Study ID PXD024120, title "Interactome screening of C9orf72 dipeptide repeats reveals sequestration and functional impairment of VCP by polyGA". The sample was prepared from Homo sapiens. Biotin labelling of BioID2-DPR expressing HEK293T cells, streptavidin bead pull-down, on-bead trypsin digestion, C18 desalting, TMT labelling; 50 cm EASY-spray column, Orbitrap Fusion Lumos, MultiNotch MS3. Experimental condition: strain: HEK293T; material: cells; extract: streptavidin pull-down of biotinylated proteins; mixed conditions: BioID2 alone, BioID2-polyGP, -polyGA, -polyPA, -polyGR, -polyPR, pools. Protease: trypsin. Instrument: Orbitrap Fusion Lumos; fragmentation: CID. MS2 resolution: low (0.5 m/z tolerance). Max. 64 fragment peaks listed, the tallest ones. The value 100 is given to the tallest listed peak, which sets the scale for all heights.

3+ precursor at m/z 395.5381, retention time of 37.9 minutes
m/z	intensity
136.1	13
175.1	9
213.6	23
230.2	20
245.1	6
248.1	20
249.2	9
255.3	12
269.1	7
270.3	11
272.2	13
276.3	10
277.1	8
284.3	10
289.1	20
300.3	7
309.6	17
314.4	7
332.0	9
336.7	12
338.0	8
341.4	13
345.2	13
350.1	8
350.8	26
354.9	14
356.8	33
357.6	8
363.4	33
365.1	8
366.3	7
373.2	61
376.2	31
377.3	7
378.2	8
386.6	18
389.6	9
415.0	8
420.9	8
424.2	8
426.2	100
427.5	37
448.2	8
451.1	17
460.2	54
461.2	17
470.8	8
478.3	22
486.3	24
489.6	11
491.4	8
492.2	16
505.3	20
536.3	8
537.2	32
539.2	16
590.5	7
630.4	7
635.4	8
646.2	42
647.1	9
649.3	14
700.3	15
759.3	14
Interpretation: (tmt)-DDWLHNR, probability 0.99
Formula: C49[13C]4H78N15[15N]O15 | Precursor error: -1.0 ppm | Explained intensity: 36% | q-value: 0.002 | Protein: CCAAT/enhancer-binding protein zeta (CEBPZ, Q03701) | Species: Homo sapiens | Residues whose order the peaks leave open: none
Fragment ions:
175.1,y1
213.6,y3^2
270.3,y4^2
272.2,y2-17
289.1,y2
345.2,b1
363.4,y5^2
389.6,p-18^3
420.9,y6^2
426.2,y3
460.2,b2
461.2,b2 iso1
539.2,y4
646.2,b3
647.1,b3 iso1
759.3,b4